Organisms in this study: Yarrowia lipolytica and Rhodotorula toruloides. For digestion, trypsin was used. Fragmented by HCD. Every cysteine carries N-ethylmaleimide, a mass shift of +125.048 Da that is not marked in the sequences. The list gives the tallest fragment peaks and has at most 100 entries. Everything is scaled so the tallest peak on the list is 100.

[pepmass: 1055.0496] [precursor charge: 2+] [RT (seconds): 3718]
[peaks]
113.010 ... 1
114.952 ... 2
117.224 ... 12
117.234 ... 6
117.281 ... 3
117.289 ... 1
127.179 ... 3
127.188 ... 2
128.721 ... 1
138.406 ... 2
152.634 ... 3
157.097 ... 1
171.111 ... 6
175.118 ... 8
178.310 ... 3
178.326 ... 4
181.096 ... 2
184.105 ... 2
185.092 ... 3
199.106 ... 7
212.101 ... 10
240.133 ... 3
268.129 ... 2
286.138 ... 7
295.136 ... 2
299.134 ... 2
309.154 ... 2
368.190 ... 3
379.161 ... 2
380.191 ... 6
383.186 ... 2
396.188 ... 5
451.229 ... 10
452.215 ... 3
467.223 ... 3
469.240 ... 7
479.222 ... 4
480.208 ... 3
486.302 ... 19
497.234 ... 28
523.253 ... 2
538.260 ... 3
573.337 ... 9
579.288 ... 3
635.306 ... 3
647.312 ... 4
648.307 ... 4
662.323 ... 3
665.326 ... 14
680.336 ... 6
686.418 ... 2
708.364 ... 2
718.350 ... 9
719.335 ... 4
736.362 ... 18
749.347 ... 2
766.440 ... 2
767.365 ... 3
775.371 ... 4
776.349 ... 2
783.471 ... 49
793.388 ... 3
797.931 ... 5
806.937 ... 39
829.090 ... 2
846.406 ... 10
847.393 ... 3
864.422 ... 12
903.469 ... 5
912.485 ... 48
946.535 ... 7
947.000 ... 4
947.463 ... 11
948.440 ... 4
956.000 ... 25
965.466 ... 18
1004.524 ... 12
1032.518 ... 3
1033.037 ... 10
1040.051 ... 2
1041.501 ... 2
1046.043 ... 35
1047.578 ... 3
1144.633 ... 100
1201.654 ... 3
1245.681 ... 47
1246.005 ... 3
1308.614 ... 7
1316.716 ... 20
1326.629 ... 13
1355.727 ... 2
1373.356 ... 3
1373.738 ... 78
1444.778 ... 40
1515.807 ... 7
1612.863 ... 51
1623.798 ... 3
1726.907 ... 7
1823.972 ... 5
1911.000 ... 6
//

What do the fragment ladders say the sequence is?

Precursor m/z 1055.0496 at 2+ works out to 2108.085 Da neutral mass.

y ladder as read from the C-terminus, with water plus a proton (19.018) as the base:
y1 175.118: +156.100 = R
y 486.302: +311.184 = an unread stretch
y 573.337: +87.035 = S
y 686.418: +113.081 = L/I
y 783.471: +97.053 = P
y 946.535: +163.064 = Y
y 1047.578: +101.043 = T
y 1144.633: +97.055 = P
y 1245.681: +101.048 = T
y 1316.716: +71.035 = A
y 1373.738: +57.022 = G
y 1444.778: +71.040 = A
y 1515.807: +71.029 = A
y 1612.863: +97.056 = P
y 1726.907: +114.044 = N
y 1823.972: +97.065 = P
y 1911.000: +87.028 = S
Step from the last y ion to MH+: 198.09 = a gap (could be P + T, in either order)

b ions: N-terminus first, starting mass one proton (1.007):
b2 199.106: +198.099 = a gap (could be P + T, in either order)
b3 286.138: +87.032 = S
b5 497.234: +211.096 = a gap (could be N + P, in either order)
b7 665.326: +168.092 = a gap (could be A + P, in either order)
b8 736.362: +71.036 = A
b9 793.388: +57.026 = G
b10 864.422: +71.034 = A
b11 965.466: +101.044 = T
b 1326.629: +361.163 = an unread stretch
b 1623.798: +297.169 = an unread stretch

Together the steps give [198.099]SPNPAAGATPTYPLS[311.184]R, with each open stretch written as its mass. L is written for L/I.

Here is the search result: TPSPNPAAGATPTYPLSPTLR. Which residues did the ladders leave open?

TP weighs 198.100, for the gap of 198.099.
PTL weighs 311.185, for the gap of 311.184.
The peptide's calculated mass is 2108.090 Da.

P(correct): 0.99
Fragment annotation:
mz,ion
157.097,int. PS-CO
171.111,a2
175.118,y1
181.096,b2-H2O
185.092,int. PS
199.106,b2
212.101,int. PN
240.133,int. PAA
268.129,b3-H2O
286.138,b3
299.134,int. SPN
309.154,int. PNP
368.190,int. PAAGA
380.191,int. PNPA
396.188,int. PSPN
451.229,int. PNPAA
469.240,a5
479.222,b5-H2O
480.208,b5-NH3
486.302,y4
497.234,b5
573.337,y5
647.312,b7-H2O
665.326,b7
686.418,y6
708.364,a8
718.350,b8-H2O
719.335,b8-NH3
736.362,b8
766.440,y7-NH3
775.371,b9-H2O
776.349,b9-NH3
783.471,y7
793.388,b9
797.931,y16-H2O++
806.937,y16++
846.406,b10-H2O
847.393,b10-NH3
864.422,b10
903.469,y18-H2O++
912.485,y18++
946.535,y8
947.000,y19-H2O++
947.463,b11-H2O
948.440,b11-NH3
956.000,y19++
965.466,b11
1004.524,y20++
1046.043,precursor-H2O++
1047.578,y9
1144.633,y10
1245.681,y11
1308.614,b14-H2O
1316.716,y12
1326.629,b14
1355.727,y13-H2O
1373.738,y13
1444.778,y14
1515.807,y15
1612.863,y16
1623.798,b17
1726.907,y17
1823.972,y18
1911.000,y19